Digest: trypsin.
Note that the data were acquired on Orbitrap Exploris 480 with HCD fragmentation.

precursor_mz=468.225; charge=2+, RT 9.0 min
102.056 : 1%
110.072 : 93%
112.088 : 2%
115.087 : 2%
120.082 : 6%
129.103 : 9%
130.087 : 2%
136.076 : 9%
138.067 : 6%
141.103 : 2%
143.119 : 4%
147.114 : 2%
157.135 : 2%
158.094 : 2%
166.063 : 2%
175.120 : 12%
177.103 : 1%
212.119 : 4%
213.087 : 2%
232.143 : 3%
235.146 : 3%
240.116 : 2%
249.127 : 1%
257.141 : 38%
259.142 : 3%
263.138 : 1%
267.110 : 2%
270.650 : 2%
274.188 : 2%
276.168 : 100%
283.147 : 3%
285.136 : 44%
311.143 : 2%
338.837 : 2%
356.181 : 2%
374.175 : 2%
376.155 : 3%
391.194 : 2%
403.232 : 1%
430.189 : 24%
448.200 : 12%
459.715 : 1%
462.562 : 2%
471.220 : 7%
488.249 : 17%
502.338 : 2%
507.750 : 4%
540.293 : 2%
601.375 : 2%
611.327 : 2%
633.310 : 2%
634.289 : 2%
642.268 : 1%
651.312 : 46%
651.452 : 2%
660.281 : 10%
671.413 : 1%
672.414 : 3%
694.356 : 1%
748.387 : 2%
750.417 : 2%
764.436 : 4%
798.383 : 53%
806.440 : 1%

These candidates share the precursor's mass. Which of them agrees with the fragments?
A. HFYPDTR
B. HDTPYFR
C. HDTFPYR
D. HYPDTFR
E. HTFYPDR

A.

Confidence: 0.99
Annotation:
mz,ion
110.072,imm. H
112.088,imm. R-NH3
120.082,imm. F
136.076,imm. Y
158.094,y1-NH3
175.120,y1
213.087,int PD
257.141,a2
259.142,y2-NH3
276.168,y2
283.147,int FY-CO
285.136,b2
311.143,int FY
376.155,int YPD
391.194,y3
430.189,b3-H2O
448.200,b3
459.715,precursor-NH3^2
471.220,y4-NH3
488.249,y4
634.289,y5-NH3
642.268,b5-H2O
651.312,y5
660.281,b5
798.383,y6